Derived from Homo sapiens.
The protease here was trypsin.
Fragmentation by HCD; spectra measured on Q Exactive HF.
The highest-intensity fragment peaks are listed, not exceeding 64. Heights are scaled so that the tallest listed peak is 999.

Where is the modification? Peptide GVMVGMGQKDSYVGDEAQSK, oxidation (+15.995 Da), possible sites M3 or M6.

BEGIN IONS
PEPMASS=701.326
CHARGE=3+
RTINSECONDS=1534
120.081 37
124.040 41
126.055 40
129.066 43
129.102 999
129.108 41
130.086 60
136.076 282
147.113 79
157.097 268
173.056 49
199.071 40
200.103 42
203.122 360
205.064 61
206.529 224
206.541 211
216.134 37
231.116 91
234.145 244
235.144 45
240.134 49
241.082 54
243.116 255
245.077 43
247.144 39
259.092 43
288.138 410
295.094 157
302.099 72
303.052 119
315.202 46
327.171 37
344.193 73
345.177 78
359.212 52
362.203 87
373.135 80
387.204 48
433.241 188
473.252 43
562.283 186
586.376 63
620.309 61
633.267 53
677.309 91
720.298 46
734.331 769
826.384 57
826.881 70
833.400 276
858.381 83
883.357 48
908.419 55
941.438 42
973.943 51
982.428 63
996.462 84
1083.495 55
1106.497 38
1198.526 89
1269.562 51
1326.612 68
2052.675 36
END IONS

With the modification at M6, the peptide reads GVMVGM[+15.9949]GQKDSYVGDEAQSK. Agreement with b3 at 288.138, b4 at 387.204 and y16++ at 858.381 is found for M6 but not for M3.

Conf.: near certain
Identified fragments: 129.10 (a2), 130.09 (y1-NH3), 136.08 (Y immonium), 147.11 (y1), 157.10 (b2), 173.06 (GD internal), 200.10 (AQ internal), 203.12 (VM-CO internal), 205.06 (GM[+15.9949] internal), 216.13 (y2-H2O), 231.12 (VM internal), 234.15 (y2), 245.08 (DE internal), 288.14 (b3), 302.10 (GDE internal), 344.19 (y3-H2O), 345.18 (y3-NH3), 359.21 (a4), 362.20 (y3), 373.14 (GDEA internal), 387.20 (b4), 433.24 (y4), 562.28 (y5), 677.31 (y6), 734.33 (y7), 826.38 (y16-CH4SO++), 826.88 (y16-CH4SO++ isotope), 833.40 (y8), 858.38 (y16++), 996.46 (y9), 1083.50 (y10), 1106.50 (b11), 1198.53 (y11), 1269.56 (b12), 1326.61 (y12)